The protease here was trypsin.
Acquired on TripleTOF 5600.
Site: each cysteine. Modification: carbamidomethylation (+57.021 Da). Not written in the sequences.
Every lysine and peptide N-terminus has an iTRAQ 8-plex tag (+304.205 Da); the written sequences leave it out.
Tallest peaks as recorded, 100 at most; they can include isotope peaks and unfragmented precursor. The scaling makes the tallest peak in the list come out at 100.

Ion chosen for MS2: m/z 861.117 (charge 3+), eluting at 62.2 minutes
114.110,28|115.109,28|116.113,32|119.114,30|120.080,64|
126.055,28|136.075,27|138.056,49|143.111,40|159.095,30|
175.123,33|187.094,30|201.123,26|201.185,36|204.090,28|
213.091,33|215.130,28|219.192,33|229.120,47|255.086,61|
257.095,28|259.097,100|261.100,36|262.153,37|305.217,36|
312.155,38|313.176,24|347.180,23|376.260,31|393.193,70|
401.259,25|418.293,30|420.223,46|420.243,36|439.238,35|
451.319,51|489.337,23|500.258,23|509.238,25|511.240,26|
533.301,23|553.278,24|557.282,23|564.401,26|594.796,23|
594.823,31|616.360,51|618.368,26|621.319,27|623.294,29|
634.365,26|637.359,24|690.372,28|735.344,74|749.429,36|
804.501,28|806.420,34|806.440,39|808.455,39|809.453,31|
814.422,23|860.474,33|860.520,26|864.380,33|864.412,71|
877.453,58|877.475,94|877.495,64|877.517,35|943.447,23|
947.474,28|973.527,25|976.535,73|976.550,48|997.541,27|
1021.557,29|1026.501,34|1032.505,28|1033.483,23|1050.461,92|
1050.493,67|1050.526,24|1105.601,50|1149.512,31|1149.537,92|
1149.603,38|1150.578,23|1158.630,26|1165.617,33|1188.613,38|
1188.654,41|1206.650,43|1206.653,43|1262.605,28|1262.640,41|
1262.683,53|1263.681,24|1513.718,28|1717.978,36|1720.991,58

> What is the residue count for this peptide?
Number of residues: 20.

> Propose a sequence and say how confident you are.
  ALEMGAVETLIVWENLDMSR (prob. 0.99)

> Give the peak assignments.
reporter ion = 114.11, reporter ion = 115.11, reporter ion = 116.11, reporter ion = 119.11, imm(W) = 159.10, y1 = 175.12, y2 = 262.15, y3 = 393.19, b2 = 489.34, b3 = 618.37, y10-NH3²⁺ = 623.29, y6 = 735.34, b4 = 749.43, b5 = 806.44, y7 = 864.38, b6 = 877.48, b7 = 976.55, y8 = 1050.46, b8 = 1105.60, y9 = 1149.54, b9-H2O = 1188.61, b9 = 1206.65, y10 = 1262.61, b13 = 1717.98

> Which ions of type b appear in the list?
b2, b3, b4, b5, b6, b7, b8, b9 and b13.

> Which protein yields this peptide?
eRF1/Pelota-like N-terminal domain-containing protein (Ahy_A05g022579, A0A445D0X9), residues 444 to 463; the same sequence is also encoded elsewhere (other genes: 1).